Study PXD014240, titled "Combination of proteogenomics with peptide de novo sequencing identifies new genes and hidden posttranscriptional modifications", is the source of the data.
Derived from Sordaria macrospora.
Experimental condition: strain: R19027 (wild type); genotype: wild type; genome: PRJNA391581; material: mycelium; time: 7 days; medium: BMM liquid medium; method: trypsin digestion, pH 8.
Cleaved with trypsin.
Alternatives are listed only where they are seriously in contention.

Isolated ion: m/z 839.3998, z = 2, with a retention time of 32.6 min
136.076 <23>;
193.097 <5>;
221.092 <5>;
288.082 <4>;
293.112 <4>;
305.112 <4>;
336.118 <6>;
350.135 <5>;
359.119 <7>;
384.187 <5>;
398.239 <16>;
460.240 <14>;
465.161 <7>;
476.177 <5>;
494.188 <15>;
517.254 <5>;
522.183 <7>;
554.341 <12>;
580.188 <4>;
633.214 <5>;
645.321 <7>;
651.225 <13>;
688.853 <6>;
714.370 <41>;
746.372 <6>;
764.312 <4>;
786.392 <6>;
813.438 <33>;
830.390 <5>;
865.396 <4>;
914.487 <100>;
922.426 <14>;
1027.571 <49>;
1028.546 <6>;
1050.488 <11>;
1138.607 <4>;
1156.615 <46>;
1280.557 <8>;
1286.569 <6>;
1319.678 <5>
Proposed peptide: ADDGYEITVC(+57.02)RPPGK
ID confidence: very strong, 99%
PTMs: carbamidomethylation on C10
Elemental formula: C71H112N20O25S
Monoisotopic mass: 1676.7828 Da
Bonds covered: 10 of 14
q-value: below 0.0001
Protein's organism: Sordaria macrospora
Identified fragments: immonium Y 136.076, internal GY-CO 193.097, internal GY 221.092, internal DDG 288.082, internal YE 293.112, internal DGY 336.118, internal GYE 350.135, b4 359.119, y4 398.239, internal DGYE 465.161, a5 494.188, internal TVC(+57.02)R 517.254, b5 522.183, y5 554.341, b6-H2O 633.214, b6 651.225, y12 2+ 688.853, y6 714.370, y13 2+ 746.372, b7 764.312, y7 813.438, precursor-H2O 2+ 830.390, y8 914.487, y9 1027.571, y10-H2O 1138.607, y10 1156.615, b11 1280.557, y11 1319.678